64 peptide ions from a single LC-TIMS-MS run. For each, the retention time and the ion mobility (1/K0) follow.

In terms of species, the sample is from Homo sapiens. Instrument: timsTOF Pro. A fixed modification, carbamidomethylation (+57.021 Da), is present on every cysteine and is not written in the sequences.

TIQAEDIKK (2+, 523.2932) RT 18.2 min; 1/K0 = 0.862
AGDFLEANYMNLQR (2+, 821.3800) RT 67.6 min; 1/K0 = 1.043
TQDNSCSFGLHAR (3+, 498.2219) RT 28.1 min; 1/K0 = 0.813
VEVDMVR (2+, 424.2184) RT 33.9 min; 1/K0 = 0.788
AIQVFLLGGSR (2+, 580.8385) RT 69.8 min; 1/K0 = 0.891
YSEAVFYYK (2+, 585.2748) RT 48.3 min; 1/K0 = 0.895
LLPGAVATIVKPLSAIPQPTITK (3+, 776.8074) RT 87.5 min; 1/K0 = 0.957
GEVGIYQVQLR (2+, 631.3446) RT 54.8 min; 1/K0 = 0.949
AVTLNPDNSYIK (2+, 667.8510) RT 47.2 min; 1/K0 = 0.987
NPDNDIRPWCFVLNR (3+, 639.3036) RT 71.4 min; 1/K0 = 0.831
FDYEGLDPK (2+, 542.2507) RT 48.2 min; 1/K0 = 0.882
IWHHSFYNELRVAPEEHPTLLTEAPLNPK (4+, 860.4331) RT 70.1 min; 1/K0 = 1.073
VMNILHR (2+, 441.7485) RT 30.0 min; 1/K0 = 0.792
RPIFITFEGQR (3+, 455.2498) RT 50.8 min; 1/K0 = 0.778
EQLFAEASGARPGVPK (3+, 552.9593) RT 44.7 min; 1/K0 = 0.870
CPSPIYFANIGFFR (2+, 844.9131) RT 92.7 min; 1/K0 = 1.073
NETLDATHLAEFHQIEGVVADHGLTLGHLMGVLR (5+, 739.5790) RT 95.4 min; 1/K0 = 0.990
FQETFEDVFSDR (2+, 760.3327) RT 68.8 min; 1/K0 = 1.013
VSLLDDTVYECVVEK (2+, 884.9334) RT 76.1 min; 1/K0 = 1.114
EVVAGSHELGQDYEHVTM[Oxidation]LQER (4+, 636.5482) RT 49.0 min; 1/K0 = 0.882
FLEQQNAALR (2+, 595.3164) RT 38.3 min; 1/K0 = 0.920
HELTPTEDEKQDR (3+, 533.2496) RT 16.0 min; 1/K0 = 0.831
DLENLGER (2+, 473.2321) RT 34.6 min; 1/K0 = 0.810
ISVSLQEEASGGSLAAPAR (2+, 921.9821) RT 55.5 min; 1/K0 = 1.122
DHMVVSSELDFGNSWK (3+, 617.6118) RT 66.4 min; 1/K0 = 0.819
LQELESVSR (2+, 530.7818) RT 33.1 min; 1/K0 = 0.854
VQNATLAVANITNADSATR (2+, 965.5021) RT 54.9 min; 1/K0 = 1.124
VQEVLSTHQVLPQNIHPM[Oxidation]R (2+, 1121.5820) RT 60.7 min; 1/K0 = 1.289
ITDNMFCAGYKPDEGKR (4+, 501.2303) RT 38.7 min; 1/K0 = 0.804
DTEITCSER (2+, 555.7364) RT 20.9 min; 1/K0 = 0.869
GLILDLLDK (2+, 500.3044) RT 82.7 min; 1/K0 = 0.835
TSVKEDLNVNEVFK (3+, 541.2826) RT 52.4 min; 1/K0 = 0.844
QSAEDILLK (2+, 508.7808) RT 46.6 min; 1/K0 = 0.862
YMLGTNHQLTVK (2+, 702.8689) RT 38.6 min; 1/K0 = 1.005
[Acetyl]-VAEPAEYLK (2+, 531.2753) RT 60.6 min; 1/K0 = 0.892
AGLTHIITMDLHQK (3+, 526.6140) RT 48.9 min; 1/K0 = 0.820
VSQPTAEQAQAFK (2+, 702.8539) RT 33.2 min; 1/K0 = 0.955
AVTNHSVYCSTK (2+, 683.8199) RT 15.5 min; 1/K0 = 0.996
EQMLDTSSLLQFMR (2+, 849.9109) RT 92.9 min; 1/K0 = 1.077
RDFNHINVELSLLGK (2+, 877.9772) RT 62.5 min; 1/K0 = 1.109
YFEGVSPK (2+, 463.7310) RT 33.5 min; 1/K0 = 0.819
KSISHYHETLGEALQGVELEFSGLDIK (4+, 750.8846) RT 84.9 min; 1/K0 = 0.906
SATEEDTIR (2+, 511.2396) RT 18.2 min; 1/K0 = 0.817
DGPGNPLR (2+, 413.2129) RT 26.3 min; 1/K0 = 0.781
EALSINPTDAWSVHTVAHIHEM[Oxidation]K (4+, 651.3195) RT 56.3 min; 1/K0 = 0.922
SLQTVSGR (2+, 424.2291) RT 16.1 min; 1/K0 = 0.765
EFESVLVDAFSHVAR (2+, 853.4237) RT 84.8 min; 1/K0 = 1.177
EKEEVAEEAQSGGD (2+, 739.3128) RT 21.6 min; 1/K0 = 0.965
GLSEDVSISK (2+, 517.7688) RT 36.7 min; 1/K0 = 0.847
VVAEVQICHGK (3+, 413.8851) RT 27.1 min; 1/K0 = 0.758
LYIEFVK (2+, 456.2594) RT 59.8 min; 1/K0 = 0.816
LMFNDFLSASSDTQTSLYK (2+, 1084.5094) RT 85.4 min; 1/K0 = 1.231
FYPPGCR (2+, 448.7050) RT 26.9 min; 1/K0 = 0.811
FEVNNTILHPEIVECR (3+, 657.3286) RT 63.4 min; 1/K0 = 0.948
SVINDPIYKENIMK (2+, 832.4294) RT 52.5 min; 1/K0 = 1.068
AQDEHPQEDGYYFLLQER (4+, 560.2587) RT 57.6 min; 1/K0 = 0.884
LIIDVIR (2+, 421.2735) RT 62.3 min; 1/K0 = 0.784
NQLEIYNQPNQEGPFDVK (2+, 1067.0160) RT 62.9 min; 1/K0 = 1.202
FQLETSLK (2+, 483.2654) RT 47.9 min; 1/K0 = 0.847
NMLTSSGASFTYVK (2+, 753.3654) RT 56.9 min; 1/K0 = 1.035
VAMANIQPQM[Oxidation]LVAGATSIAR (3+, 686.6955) RT 77.1 min; 1/K0 = 0.990
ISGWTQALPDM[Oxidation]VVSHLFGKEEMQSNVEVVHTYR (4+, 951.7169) RT 87.1 min; 1/K0 = 1.101
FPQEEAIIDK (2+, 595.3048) RT 46.4 min; 1/K0 = 0.892
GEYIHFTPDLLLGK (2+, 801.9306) RT 76.6 min; 1/K0 = 1.081